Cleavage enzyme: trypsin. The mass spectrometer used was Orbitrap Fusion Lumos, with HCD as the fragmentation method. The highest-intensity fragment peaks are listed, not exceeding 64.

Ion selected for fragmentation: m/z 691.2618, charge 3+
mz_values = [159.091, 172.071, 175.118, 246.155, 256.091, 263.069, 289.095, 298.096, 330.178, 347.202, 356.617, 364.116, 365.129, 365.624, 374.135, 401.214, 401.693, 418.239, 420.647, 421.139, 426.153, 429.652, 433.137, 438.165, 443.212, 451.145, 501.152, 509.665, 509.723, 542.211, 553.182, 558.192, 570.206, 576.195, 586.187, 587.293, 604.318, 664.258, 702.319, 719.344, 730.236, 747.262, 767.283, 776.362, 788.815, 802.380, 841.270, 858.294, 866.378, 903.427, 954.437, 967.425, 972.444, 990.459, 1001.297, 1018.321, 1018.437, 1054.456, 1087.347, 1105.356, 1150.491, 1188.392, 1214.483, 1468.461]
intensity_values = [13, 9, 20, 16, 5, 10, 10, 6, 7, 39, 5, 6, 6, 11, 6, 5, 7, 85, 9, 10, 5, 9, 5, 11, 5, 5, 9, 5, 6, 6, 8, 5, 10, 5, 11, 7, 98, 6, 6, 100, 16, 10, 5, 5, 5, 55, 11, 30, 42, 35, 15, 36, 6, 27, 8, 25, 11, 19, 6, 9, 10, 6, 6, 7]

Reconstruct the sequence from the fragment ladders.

For precursor m/z 691.2618 and charge 3+: neutral mass 2070.764 Da.

y ions, from the C-terminus, starting at water plus a proton (19.018):
y1 175.118: +156.100 = R
y2 246.155: +71.037 = A
y3 347.202: +101.047 = T
y4 418.239: +71.037 = A
y5 604.318: +186.079 = W
y6 719.344: +115.026 = D
y7 866.378: +147.034 = M(+15.99)
y8 967.425: +101.047 = T
y9 1054.456: +87.031 = S
y10 1214.483: +160.027 = C(+57.02)
Going from the last y ion to the whole peptide (MH+): 857.29 = an unresolved gap

b ions, from the N-terminus, starting at a proton (1.007):
b2 172.071: +171.064 = a mass that would fit G + N
b ion 570.206: +398.135 = an unresolved gap
b ion 730.236: +160.030 = C(+57.02)
b ion 858.294: +128.058 = Q
b ion 1018.321: +160.027 = C(+57.02)
b ion 1105.356: +87.035 = S
b ion 1468.461: +363.105 = an unresolved gap

Reading, N- to C-terminus: [171.064][398.135]C[Carbamidomethyl]QC[Carbamidomethyl]STM[Oxidation]DWATAR (unresolved stretches are given as masses).

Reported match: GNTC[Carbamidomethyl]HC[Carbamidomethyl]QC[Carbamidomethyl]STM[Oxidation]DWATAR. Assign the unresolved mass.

Gap 171.064 -> GN (171.064)
Gap 398.135 -> TC[Carbamidomethyl]H (398.137)
The whole peptide comes to 2070.776 Da, against 2070.764 measured.

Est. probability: 99%
Peak assignments:
imm W: 159.091
b2+: 172.071
y1+: 175.118
y2+: 246.155
b3-NH3+: 256.091
int M[Oxidation]D: 263.069
int C[Carbamidomethyl]Q: 289.095
int C[Carbamidomethyl]H: 298.096
y3-NH3+: 330.178
y3+: 347.202
b6-H2O++: 356.617
int TM[Oxidation]D: 364.116
b6++: 365.624
y4-NH3+: 401.214
y4+: 418.239
b7-H2O++: 420.647
b7-NH3++: 421.139
int HC[Carbamidomethyl]Q: 426.153
b7++: 429.652
int STM[Oxidation]D: 451.145
b8-NH3++: 501.152
b8++: 509.665
a5+: 542.211
b9++: 553.182
b5+: 570.206
int C[Carbamidomethyl]HC[Carbamidomethyl]Q: 586.187
y5-NH3+: 587.293
y5+: 604.318
y6-NH3+: 702.319
y6+: 719.344
b6+: 730.236
y7-CH4SO+: 802.380
b7-NH3+: 841.270
b7+: 858.294
y7+: 866.378
y8-CH4SO+: 903.427
y8+: 967.425
y9-CH4SO+: 990.459
b8-NH3+: 1001.297
b8+: 1018.321
y9+: 1054.456
b9-H2O+: 1087.347
b9+: 1105.356
y10-CH4SO+: 1150.491
b10-H2O+: 1188.392
y10+: 1214.483
b12+: 1468.461